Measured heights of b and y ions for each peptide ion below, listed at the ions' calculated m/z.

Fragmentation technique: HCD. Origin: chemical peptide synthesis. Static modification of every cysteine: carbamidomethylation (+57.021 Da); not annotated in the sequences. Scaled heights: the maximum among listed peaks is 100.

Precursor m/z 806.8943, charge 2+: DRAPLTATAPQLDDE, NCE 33
-----
mz:148.060 ab:10 <y1>
mz:263.087 ab:24 <y2>
mz:272.135 ab:6 <b2>
mz:343.172 ab:9 <b3>
mz:363.201 ab:1 <b7 2+>
mz:378.114 ab:7 <y3>
mz:413.725 ab:3 <b8 2+>
mz:449.243 ab:2 <b9 2+>
mz:491.198 ab:9 <y4>
mz:497.769 ab:1 <b10 2+>
mz:553.309 ab:13 <b5>
mz:618.341 ab:2 <b12 2+>
mz:619.257 ab:3 <y5>
mz:654.357 ab:10 <b6>
mz:716.310 ab:56 <y6>
mz:725.394 ab:15 <b7>
mz:787.347 ab:6 <y7>
mz:826.442 ab:23 <b8>
mz:897.479 ab:100 <b9>
mz:1122.590 ab:21 <b11>
mz:1235.674 ab:5 <b12>
mz:1350.701 ab:5 <b13>
-----

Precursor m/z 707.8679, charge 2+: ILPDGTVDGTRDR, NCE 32
-----
mz:175.119 ab:17 <y1>
mz:227.175 ab:6 <b2>
mz:290.146 ab:2 <y2>
mz:360.175 ab:2 <y6 2+>
mz:488.744 ab:89 <y9 2+>
mz:546.257 ab:3 <y10 2+>
mz:594.784 ab:100 <y11 2+>
mz:604.316 ab:20 <y5>
mz:651.326 ab:15 <y12 2+>
mz:719.343 ab:3 <y6>
mz:811.420 ab:3 <b8>
mz:976.481 ab:2 <y9>
mz:1125.590 ab:1 <b11>
mz:1188.560 ab:5 <y11>
mz:1240.617 ab:6 <b12>
-----

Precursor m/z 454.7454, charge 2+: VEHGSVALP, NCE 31
-----
mz:116.071 ab:100 <y1>
mz:229.155 ab:8 <y2>
mz:366.177 ab:5 <b3>
mz:510.231 ab:10 <b5>
mz:609.299 ab:15 <b6>
mz:680.336 ab:57 <b7>
mz:793.420 ab:10 <b8>
-----

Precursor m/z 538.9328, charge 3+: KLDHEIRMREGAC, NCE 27
-----
mz:179.048 ab:13 <y1>
mz:242.186 ab:5 <b2>
mz:307.107 ab:1 <y3>
mz:357.213 ab:14 <b3>
mz:446.754 ab:1 <b7 2+>
mz:494.272 ab:2 <b4>
mz:496.742 ab:71 <y8 2+>
mz:561.263 ab:4 <y9 2+>
mz:623.315 ab:21 <b5>
mz:629.793 ab:58 <y10 2+>
mz:654.846 ab:2 <b10 2+>
mz:687.306 ab:77 <y11 2+>
mz:718.875 ab:4 <b12 2+>
mz:743.848 ab:100 <y12 2+>
-----

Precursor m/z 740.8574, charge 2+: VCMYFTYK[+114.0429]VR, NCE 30
-----
mz:175.119 ab:11 <y1>
mz:260.106 ab:92 <b2>
mz:274.187 ab:7 <y2>
mz:391.147 ab:28 <b3>
mz:516.325 ab:11 <y3>
mz:554.210 ab:4 <b4>
mz:611.308 ab:1 <y8 2+>
mz:679.389 ab:29 <y4>
mz:691.323 ab:7 <y9 2+>
mz:780.436 ab:62 <y5>
mz:927.505 ab:100 <y6>
mz:1090.568 ab:87 <y7>
mz:1221.609 ab:86 <y8>
mz:1381.639 ab:5 <y9>
-----

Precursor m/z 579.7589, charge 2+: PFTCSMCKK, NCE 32
-----
mz:147.113 ab:19 <y1>
mz:245.128 ab:43 <b2>
mz:275.208 ab:9 <y2>
mz:346.176 ab:14 <b3>
mz:407.174 ab:4 <y6 2+>
mz:435.238 ab:14 <y3>
mz:457.698 ab:13 <y7 2+>
mz:506.207 ab:5 <b4>
mz:506.706 ab:2 <b8 2+>
mz:531.232 ab:23 <y8 2+>
mz:566.279 ab:8 <y4>
mz:593.239 ab:3 <b5>
mz:653.311 ab:20 <y5>
mz:724.279 ab:2 <b6>
mz:813.342 ab:31 <y6>
mz:884.310 ab:2 <b7>
mz:914.389 ab:100 <y7>
mz:1012.405 ab:4 <b8>
mz:1061.458 ab:47 <y8>
-----

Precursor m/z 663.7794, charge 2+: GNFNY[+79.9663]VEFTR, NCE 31
-----
mz:172.072 ab:48 <b2>
mz:175.119 ab:25 <y1>
mz:276.167 ab:30 <y2>
mz:319.140 ab:11 <b3>
mz:423.235 ab:57 <y3>
mz:433.183 ab:2 <b4>
mz:504.713 ab:11 <y7 2+>
mz:552.278 ab:77 <y4>
mz:578.247 ab:32 <y8 2+>
mz:651.346 ab:95 <y5>
mz:676.213 ab:7 <b5>
mz:894.376 ab:75 <y6>
mz:1008.419 ab:100 <y7>
mz:1155.487 ab:23 <y8>
-----

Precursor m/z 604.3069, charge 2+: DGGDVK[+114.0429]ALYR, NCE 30
-----
mz:173.056 ab:12 <b2>
mz:175.119 ab:28 <y1>
mz:230.077 ab:13 <b3>
mz:338.182 ab:40 <y2>
mz:345.104 ab:43 <b4>
mz:382.724 ab:9 <y5 2+>
mz:432.259 ab:20 <y6 2+>
mz:444.173 ab:15 <b5>
mz:451.266 ab:32 <y3>
mz:489.772 ab:16 <y7 2+>
mz:518.283 ab:19 <y8 2+>
mz:522.303 ab:95 <y4>
mz:546.793 ab:17 <y9 2+>
mz:686.310 ab:15 <b6>
mz:757.348 ab:6 <b7>
mz:764.441 ab:100 <y5>
mz:863.510 ab:31 <y6>
mz:870.432 ab:8 <b8>
mz:978.537 ab:13 <y7>
mz:1035.558 ab:8 <y8>
mz:1092.580 ab:6 <y9>
-----

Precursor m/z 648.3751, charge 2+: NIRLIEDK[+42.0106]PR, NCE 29
-----
mz:175.119 ab:5 <y1>
mz:228.134 ab:6 <b2>
mz:272.172 ab:10 <y2>
mz:384.235 ab:9 <b3>
mz:442.277 ab:100 <y3>
mz:497.319 ab:2 <b4>
mz:534.812 ab:4 <y8 2+>
mz:557.304 ab:17 <y4>
mz:591.354 ab:1 <y9 2+>
mz:610.404 ab:3 <b5>
mz:686.347 ab:10 <y5>
mz:739.446 ab:16 <b6>
mz:799.431 ab:11 <y6>
mz:854.473 ab:93 <b7>
mz:912.515 ab:15 <y7>
mz:1024.579 ab:17 <b8>
mz:1121.631 ab:2 <b9>
-----

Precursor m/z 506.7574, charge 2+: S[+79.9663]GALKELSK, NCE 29
-----
mz:147.113 ab:43 <y1>
mz:225.027 ab:9 <b2>
mz:234.145 ab:37 <y2>
mz:296.064 ab:32 <b3>
mz:347.229 ab:27 <y3>
mz:359.229 ab:23 <y6 2+>
mz:394.747 ab:24 <y7 2+>
mz:423.258 ab:45 <y8 2+>
mz:476.271 ab:31 <y4>
mz:604.366 ab:41 <y5>
mz:717.451 ab:100 <y6>
-----

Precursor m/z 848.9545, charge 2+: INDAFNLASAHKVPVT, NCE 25
-----
mz:228.134 ab:4 <b2>
mz:316.187 ab:100 <y3>
mz:343.161 ab:15 <b3>
mz:414.198 ab:12 <b4>
mz:415.255 ab:12 <y4>
mz:543.350 ab:8 <y5>
mz:561.267 ab:4 <b5>
mz:675.310 ab:8 <b6>
mz:677.878 ab:12 <y13 2+>
mz:680.409 ab:8 <y6>
mz:691.365 ab:31 <b13 2+>
mz:735.391 ab:8 <y14 2+>
mz:739.891 ab:15 <b14 2+>
mz:751.446 ab:4 <y7>
mz:788.394 ab:8 <b7>
mz:789.425 ab:65 <b15 2+>
mz:792.412 ab:8 <y15 2+>
mz:838.478 ab:12 <y8>
mz:909.515 ab:15 <y9>
mz:1022.599 ab:8 <y10>
mz:1136.642 ab:12 <y11>
mz:1154.559 ab:8 <b11>
mz:1282.654 ab:15 <b12>
mz:1381.722 ab:62 <b13>
-----